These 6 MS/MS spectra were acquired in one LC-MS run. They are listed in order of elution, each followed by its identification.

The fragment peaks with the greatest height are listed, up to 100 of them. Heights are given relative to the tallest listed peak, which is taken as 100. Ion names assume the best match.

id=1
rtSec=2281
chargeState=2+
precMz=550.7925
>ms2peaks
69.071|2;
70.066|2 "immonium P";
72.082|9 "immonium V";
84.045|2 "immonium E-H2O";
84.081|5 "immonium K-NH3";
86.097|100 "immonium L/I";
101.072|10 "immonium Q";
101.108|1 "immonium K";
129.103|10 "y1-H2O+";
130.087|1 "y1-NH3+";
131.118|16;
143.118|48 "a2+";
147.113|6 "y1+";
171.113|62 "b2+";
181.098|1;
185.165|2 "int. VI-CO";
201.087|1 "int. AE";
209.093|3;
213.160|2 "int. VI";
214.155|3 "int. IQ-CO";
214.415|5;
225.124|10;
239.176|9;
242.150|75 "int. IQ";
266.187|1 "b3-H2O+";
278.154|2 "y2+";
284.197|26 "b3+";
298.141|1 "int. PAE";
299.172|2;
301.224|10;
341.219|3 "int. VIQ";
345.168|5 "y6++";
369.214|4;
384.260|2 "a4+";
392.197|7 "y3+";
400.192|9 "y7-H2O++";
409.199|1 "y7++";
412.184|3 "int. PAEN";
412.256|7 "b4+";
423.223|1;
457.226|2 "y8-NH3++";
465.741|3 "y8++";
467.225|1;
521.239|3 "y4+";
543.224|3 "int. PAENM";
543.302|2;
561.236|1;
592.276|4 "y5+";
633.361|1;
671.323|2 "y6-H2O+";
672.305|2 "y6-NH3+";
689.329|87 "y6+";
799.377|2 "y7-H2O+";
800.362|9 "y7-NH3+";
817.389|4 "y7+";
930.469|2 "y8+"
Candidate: AVIQPAENMK (confidence 0.99)
Molecular formula: C47H81N13O15S
Calculated mass: 1099.5696 Da
Intensity explained: 89%
Neutral mass: 1099.570 Da

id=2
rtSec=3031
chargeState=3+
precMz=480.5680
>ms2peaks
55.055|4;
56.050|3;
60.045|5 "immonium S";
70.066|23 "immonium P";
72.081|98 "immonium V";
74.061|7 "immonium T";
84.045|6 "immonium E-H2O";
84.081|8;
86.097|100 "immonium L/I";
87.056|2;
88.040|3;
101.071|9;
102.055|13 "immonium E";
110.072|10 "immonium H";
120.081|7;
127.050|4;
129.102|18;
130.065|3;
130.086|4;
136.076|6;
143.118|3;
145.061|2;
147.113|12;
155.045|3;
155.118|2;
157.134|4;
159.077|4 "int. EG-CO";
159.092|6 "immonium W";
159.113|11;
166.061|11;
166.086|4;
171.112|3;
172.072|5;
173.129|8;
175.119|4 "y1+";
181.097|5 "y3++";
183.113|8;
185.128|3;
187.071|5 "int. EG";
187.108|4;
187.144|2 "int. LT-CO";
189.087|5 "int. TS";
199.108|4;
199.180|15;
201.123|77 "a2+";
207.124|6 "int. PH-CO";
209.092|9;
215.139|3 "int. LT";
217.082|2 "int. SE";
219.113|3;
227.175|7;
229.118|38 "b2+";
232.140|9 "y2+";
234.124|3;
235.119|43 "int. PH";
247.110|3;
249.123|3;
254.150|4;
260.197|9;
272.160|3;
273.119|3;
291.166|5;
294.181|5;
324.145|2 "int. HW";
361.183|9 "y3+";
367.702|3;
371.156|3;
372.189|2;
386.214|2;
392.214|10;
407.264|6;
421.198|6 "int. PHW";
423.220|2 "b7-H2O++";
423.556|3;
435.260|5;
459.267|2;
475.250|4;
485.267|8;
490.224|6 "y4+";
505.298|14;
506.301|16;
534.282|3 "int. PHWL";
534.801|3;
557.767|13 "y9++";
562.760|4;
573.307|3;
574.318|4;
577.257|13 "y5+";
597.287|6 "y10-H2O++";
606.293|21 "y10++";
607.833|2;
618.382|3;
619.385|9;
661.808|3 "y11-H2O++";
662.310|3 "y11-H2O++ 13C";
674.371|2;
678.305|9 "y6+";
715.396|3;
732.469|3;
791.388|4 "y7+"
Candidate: VEPHWLTSEEGR (confidence 0.99)
Molecular formula: C63H94N18O21
Calculated mass: 1438.6841 Da
Intensity explained: 62%
Neutral mass: 1438.682 Da
Likely also present: EPIILTGSK, charge 2, m/z 479.28; its peaks: y1+ 147.113, y3+ 291.166, y4+ 392.214, y5+ 505.298, y6+ 618.382

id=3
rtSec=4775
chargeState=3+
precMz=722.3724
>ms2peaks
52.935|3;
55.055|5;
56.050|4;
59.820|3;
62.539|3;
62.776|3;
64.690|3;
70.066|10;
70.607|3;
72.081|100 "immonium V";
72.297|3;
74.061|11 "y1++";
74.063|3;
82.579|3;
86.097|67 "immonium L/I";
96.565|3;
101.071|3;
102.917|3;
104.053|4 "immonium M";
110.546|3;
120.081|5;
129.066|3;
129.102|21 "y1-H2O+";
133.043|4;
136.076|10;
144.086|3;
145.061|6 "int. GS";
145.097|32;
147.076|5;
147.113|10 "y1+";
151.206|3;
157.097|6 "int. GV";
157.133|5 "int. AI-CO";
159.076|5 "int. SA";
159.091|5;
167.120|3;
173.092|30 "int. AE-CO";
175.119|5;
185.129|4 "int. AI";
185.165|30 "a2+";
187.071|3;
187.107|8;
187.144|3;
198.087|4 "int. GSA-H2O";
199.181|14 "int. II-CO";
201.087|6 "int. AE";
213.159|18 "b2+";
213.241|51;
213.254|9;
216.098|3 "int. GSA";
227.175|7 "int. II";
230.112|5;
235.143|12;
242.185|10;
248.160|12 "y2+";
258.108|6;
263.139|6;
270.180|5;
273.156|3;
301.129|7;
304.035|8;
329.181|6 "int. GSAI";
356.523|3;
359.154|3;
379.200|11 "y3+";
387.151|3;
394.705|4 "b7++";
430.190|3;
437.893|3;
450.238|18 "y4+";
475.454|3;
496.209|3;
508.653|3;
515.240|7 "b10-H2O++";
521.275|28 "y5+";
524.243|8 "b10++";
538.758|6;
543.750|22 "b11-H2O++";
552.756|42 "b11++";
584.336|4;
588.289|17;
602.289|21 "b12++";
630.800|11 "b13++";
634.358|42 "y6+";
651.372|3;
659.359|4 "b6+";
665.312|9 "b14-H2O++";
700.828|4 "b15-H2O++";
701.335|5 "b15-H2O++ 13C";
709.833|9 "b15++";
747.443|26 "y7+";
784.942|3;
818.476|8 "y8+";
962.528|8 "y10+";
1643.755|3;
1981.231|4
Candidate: IVTHHAEDGSGVGSAIIAAMTK (confidence 0.99)
Molecular formula: C92H153N27O31S
Calculated mass: 2164.0947 Da
Intensity explained: 66%
Neutral mass: 2164.095 Da

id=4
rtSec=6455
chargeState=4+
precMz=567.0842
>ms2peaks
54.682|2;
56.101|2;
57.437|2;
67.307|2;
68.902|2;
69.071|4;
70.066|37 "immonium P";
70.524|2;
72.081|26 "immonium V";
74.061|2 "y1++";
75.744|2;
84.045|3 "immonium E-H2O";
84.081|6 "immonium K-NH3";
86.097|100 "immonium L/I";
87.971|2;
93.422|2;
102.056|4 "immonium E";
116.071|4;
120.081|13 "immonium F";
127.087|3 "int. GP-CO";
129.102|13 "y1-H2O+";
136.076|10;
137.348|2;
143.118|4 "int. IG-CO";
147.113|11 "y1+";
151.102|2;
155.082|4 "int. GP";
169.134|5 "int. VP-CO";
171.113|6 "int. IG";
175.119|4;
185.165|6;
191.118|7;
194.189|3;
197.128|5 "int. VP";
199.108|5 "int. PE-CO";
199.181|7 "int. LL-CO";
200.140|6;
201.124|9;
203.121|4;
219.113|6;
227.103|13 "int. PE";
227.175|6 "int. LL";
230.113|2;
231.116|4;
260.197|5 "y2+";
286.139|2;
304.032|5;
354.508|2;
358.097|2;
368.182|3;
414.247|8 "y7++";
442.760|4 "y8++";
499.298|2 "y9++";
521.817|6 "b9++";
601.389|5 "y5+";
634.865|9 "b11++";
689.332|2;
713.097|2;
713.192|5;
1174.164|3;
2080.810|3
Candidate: KFEITKVPVPEIGPEEVLLK (confidence 0.90)
Molecular formula: C107H177N23O30
Calculated mass: 2264.3032 Da
Intensity explained: 72%
Neutral mass: 2264.308 Da

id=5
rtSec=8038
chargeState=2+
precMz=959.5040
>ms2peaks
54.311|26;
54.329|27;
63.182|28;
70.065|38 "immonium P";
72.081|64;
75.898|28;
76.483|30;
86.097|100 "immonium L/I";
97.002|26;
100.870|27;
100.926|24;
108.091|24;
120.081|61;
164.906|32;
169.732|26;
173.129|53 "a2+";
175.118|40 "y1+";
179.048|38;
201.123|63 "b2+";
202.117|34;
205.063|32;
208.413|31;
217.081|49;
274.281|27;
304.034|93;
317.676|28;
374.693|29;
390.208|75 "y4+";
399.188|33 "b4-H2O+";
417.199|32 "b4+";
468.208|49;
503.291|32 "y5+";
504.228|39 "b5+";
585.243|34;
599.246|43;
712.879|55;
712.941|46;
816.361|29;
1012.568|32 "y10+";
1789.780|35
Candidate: SIDTSMGLTPLEGLLGGTR (confidence 0.90)
Molecular formula: C81H140N22O29S
Calculated mass: 1916.9877 Da
Intensity explained: 33%
Neutral mass: 1916.993 Da

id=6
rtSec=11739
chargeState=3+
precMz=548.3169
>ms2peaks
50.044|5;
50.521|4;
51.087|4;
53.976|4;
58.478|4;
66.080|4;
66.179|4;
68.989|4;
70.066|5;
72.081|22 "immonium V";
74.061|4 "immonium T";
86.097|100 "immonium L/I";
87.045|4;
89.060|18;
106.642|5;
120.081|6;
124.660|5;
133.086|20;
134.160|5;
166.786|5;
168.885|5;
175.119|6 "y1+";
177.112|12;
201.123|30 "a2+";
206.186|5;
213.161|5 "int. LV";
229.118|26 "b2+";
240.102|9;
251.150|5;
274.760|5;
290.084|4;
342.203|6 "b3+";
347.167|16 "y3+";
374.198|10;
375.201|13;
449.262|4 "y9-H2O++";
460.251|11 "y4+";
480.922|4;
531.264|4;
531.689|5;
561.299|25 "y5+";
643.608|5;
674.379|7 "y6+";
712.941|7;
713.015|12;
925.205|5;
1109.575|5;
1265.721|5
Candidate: DLISSLVAGLLTIGDR (confidence 0.90)
Molecular formula: C72H127N19O24
Calculated mass: 1641.9301 Da
Intensity explained: 54%
Neutral mass: 1641.929 Da

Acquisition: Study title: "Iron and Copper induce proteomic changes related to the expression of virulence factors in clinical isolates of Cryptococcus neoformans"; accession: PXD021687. Sample organism: Cryptococcus neoformans VNI. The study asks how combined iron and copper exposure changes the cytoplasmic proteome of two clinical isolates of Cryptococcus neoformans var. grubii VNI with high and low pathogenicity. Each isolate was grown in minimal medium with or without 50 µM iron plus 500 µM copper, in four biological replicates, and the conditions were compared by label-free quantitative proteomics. Experimental condition: strain: clinical isolate 2807 (VNI); material: cytoplasmic protein extract of yeast cells; medium: minimal medium. Peptides were generated by digestion with trypsin. Spectra were acquired on Q Exactive HF.